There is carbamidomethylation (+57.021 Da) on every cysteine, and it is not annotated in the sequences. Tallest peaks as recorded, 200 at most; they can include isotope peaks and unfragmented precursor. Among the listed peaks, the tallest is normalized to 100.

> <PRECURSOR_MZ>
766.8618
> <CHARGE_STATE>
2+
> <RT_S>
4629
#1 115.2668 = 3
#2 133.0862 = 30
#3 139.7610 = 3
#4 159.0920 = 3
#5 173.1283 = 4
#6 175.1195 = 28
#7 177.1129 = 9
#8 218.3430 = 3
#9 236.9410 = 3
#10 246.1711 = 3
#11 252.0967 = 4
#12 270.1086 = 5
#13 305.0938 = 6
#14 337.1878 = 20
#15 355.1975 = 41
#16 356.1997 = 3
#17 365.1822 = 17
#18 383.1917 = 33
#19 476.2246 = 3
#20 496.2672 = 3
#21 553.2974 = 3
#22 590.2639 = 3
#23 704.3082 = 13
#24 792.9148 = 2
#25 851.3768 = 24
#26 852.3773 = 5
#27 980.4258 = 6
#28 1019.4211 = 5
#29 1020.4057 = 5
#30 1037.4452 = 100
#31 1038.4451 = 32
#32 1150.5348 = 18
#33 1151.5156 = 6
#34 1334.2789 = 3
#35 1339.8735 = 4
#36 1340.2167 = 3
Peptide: (pyro)-QASLIGEFNNWDR (prob. 0.99)
Mods: cyclisation to pyroglutamate on the N-terminus
Precursor mass error: +2.3 ppm
Explained intensity: 77%
Backbone bonds with an ion: 9 of 12
From protein: 1,4-alpha-glucan-branching enzyme (SMACR_04163, A0A8S8ZS78)
Organism: Sordaria macrospora
Neutral mass: 1531.709 Da
Residues whose order the peaks leave open: Q1-S3, W11-D12
Peak identities: {"1037.4452": "y8", "355.1975": "a4", "383.1917": "b4", "1038.4451": "y8+i", "175.1195": "y1", "851.3768": "y6", "1150.5348": "y9", "365.1822": "b4-H2O", "704.3082": "y5", "980.4258": "y7", "1020.4057": "y8-NH3", "270.1086": "b3", "1019.4211": "y8-H2O", "852.3773": "y6+i", "252.0967": "b3-H2O", "476.2246": "y3", "356.1997": "a4+i", "553.2974": "b6", "496.2672": "b5", "590.2639": "y4", "159.0920": "imm(W)"}

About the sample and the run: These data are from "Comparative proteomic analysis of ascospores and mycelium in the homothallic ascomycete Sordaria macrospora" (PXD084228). The sample originates from Sordaria macrospora. Experimental condition: genotype: wild type; medium: SWG medium. Digest: trypsin. For these measurements the instrument was Q Exactive HF and fragmentation was done by HCD.